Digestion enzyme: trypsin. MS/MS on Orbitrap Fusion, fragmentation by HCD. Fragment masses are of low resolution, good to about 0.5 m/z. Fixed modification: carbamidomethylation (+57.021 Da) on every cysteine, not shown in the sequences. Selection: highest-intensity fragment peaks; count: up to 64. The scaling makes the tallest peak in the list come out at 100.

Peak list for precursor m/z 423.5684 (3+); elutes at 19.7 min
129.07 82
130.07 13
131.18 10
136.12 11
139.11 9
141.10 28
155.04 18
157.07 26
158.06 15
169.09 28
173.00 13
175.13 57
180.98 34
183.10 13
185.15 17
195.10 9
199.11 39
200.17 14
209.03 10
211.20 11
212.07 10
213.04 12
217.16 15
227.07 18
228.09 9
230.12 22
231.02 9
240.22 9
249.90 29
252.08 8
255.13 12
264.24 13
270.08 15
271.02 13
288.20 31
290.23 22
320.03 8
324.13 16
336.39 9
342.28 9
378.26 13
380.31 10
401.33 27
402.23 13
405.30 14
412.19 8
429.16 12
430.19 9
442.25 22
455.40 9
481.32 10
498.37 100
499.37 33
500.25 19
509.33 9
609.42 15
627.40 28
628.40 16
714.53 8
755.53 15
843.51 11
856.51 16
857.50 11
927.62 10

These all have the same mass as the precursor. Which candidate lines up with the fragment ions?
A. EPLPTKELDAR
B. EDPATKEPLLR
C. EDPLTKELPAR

Choice B, EDPATKEPLLR. Ion matches (b and y): 3 for A, 12 for B and 4 for C.

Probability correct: 99%
Marked peaks: 175.13 -> y1, 227.07 -> b2-H2O, 288.20 -> y2, 324.13 -> b3-H2O, 342.28 -> b3 or y9³⁺, 378.26 -> y6²⁺, 401.33 -> y3, 481.32 -> y4-NH3, 498.37 -> y4, 499.37 -> y4 M+1, 627.40 -> y5, 755.53 -> y6, 856.51 -> y7, 857.50 -> y7 M+1, 927.62 -> y8